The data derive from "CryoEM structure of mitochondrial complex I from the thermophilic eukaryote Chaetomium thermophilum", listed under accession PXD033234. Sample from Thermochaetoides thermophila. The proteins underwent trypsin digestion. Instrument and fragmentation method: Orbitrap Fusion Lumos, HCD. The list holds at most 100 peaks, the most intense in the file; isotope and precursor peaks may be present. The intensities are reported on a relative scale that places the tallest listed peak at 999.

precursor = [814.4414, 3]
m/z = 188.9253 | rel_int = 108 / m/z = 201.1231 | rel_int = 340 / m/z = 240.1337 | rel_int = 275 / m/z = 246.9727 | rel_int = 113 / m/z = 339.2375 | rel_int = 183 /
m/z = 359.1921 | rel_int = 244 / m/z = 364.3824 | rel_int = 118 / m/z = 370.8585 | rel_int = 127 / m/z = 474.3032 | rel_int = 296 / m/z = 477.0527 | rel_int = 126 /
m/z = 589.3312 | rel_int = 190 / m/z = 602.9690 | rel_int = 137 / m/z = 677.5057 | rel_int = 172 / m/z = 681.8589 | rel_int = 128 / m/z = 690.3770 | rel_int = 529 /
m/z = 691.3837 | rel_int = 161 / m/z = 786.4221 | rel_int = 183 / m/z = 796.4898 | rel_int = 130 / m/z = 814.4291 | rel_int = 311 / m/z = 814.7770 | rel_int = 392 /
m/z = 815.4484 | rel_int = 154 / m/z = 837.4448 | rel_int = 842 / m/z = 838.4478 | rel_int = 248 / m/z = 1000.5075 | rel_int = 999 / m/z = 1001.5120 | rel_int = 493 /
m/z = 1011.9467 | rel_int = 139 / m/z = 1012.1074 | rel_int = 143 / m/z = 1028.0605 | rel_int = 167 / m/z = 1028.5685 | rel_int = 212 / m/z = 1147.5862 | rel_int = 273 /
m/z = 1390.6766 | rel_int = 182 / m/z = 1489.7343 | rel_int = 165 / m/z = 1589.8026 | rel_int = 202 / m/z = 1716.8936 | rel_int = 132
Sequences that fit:
- VTGEPLKKVVENFYFTDVISR: 99%
Chemical formula: C113H177N27O33 | Calculated mass: 2440.3002 Da | Precursor error: +0.9 ppm | Share of listed intensity explained: 64% | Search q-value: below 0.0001 | From protein: NADH-ubiquinone oxidoreductase 78 kDa subunit, mitochondrial (CTHT_0005960, G0RYA1) | Protein positions: 691-711 | Protein's organism: Chaetomium thermophilum | Measured neutral mass: 2440.302 Da
Peaks accounted for:
m/z 201.12: b2+
m/z 240.13: b3-H2O+
m/z 339.24: int(PLK)
m/z 474.30: y4+
m/z 589.33: y5+
m/z 690.38: y6+
m/z 691.38: y6+ isotope
m/z 837.44: y7+
m/z 838.45: y7+ isotope
m/z 1000.51: y8+
m/z 1001.51: y8+ isotope
m/z 1028.06: y17++
m/z 1028.57: y17++ isotope
m/z 1147.59: y9+
m/z 1489.73: y12+
m/z 1716.89: y14+